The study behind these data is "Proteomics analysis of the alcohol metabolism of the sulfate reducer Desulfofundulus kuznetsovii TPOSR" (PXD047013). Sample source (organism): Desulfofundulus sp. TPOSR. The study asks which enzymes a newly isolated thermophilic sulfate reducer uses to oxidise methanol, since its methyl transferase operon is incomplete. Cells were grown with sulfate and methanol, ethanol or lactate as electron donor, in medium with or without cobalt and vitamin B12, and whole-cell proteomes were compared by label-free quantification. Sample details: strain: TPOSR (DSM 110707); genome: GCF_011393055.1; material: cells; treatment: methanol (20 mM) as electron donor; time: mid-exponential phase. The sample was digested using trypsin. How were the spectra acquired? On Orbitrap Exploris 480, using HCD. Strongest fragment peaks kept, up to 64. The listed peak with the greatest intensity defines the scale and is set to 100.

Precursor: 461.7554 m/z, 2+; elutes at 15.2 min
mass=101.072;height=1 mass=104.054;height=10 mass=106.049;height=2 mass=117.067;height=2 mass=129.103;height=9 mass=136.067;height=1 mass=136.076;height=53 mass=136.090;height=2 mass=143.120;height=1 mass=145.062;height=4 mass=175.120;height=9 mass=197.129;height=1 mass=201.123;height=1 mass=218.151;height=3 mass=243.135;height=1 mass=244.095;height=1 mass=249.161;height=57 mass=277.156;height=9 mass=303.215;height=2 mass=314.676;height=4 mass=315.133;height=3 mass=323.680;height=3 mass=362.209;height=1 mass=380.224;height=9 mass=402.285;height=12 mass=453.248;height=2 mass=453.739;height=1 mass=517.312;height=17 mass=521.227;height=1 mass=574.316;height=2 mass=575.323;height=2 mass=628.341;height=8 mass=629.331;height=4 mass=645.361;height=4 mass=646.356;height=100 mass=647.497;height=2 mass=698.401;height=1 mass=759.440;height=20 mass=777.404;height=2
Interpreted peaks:
  136.08 Imm-Y
  175.12 y1
  243.14 IE internal
  249.16 a2
  277.16 b2
  303.22 y2
  314.68 y5-H2O^2
  323.68 y5^2
  380.22 y6^2
  402.29 y3
  517.31 y4
  521.23 b4
  628.34 y5-H2O
  629.33 y5-NH3
  646.36 y5
  759.44 y6
Top hit: YIEDVKR (confidence 99%)
Formula: C41H67N11O13
Calculated monoisotopic mass: 921.4920 Da
Bond coverage: 6 of 6
Peptide ends: one end was not made by the enzyme
Order not shown by the fragments: none